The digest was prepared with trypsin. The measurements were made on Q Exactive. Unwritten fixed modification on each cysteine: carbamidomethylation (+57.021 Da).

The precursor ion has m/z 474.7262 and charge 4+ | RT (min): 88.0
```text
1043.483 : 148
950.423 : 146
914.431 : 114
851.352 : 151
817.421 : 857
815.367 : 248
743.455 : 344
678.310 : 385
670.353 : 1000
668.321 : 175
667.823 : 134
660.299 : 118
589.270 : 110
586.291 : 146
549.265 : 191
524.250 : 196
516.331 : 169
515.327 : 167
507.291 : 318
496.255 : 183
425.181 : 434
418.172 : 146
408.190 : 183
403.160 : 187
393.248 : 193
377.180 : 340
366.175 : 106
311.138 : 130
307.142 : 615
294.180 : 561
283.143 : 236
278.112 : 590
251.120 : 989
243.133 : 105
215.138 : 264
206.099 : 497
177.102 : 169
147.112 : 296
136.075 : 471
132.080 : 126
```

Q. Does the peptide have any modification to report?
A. No reportable modification.

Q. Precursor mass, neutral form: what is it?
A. Using (m/z − 1.00728) × 4, the mass is 1894.876 Da.

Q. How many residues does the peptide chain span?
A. The peptide has 15 residues.

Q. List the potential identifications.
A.
* IEGDFYKEVHELECK	confident

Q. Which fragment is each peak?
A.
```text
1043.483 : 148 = y8
950.423 : 146 = n/a
914.431 : 114 = y7
851.352 : 151 = n/a
817.421 : 857 = n/a
815.367 : 248 = y6
743.455 : 344 = n/a
678.310 : 385 = y5
670.353 : 1000 = n/a
668.321 : 175 = y10++ 13C
667.823 : 134 = y10++
660.299 : 118 = y5-H2O
589.270 : 110 = n/a
586.291 : 146 = y9++
549.265 : 191 = y4
524.250 : 196 = n/a
516.331 : 169 = n/a
515.327 : 167 = n/a
507.291 : 318 = n/a
496.255 : 183 = n/a
425.181 : 434 = n/a
418.172 : 146 = y3-H2O
408.190 : 183 = y6++
403.160 : 187 = LEC internal
393.248 : 193 = n/a
377.180 : 340 = n/a
366.175 : 106 = EVH internal
311.138 : 130 = n/a
307.142 : 615 = y2
294.180 : 561 = n/a
283.143 : 236 = n/a
278.112 : 590 = n/a
251.120 : 989 = n/a
243.133 : 105 = b2
215.138 : 264 = a2
206.099 : 497 = n/a
177.102 : 169 = n/a
147.112 : 296 = y1
136.075 : 471 = imm(Y)
132.080 : 126 = n/a
```
Apparently also in the isolation window: MFYNVFK, 2+, precursor 474.74. Ions: 294.180 is y2, 393.248 is y3, 507.291 is y4, 670.353 is y5, 817.421 is y6